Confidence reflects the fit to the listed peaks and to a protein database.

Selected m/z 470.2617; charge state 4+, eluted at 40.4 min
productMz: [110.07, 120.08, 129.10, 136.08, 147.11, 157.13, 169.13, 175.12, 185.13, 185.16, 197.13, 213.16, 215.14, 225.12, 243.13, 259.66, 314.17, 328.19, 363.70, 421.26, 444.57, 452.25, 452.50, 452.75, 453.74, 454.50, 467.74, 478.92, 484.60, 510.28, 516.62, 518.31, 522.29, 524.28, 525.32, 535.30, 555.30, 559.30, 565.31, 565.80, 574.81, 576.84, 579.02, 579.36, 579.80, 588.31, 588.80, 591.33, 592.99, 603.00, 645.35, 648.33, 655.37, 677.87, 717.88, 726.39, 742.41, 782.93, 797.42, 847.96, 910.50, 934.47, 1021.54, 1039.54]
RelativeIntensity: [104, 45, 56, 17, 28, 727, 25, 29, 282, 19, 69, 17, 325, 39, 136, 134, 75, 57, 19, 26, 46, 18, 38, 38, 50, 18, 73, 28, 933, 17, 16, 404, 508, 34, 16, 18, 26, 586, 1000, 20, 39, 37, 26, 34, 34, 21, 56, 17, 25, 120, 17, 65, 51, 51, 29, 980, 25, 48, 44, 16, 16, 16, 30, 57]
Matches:
#1 ALELPSDREVLHPFVR | near certain
Calculated monoisotopic mass: 1877.0159 Da | Explained intensity: 79% | Bond coverage: 10 of 15
Annotated peaks: 565.31 y14 3+ | 726.39 y12 2+ | 484.60 y12 3+ | 157.13 a2 | 522.29 y13 3+ | 518.31 y4 | 215.14 internal-LE-CO | 185.13 b2 | 243.13 internal-LE | 259.66 y4 2+ | 603.00 y15 3+ | 110.07 imm. H | 314.17 b3 | 328.19 y5 2+ | 655.37 y5 | 677.87 y11 2+ | 782.93 y13 2+ | 120.08 imm. F | 225.12 internal-LE-H2O | 452.50 y15 4+ | 452.75 y15 4+ isotope | 576.84 y9 2+ | 717.88 y12-NH3 2+ | 175.12 y1 | 421.26 y3 | 185.16 internal-VL-CO | 452.25 y11 3+ | 213.16 internal-VL

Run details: Conditions of this sample: run type: standard. Method used for fragmentation: HCD. Material: synthetic peptides.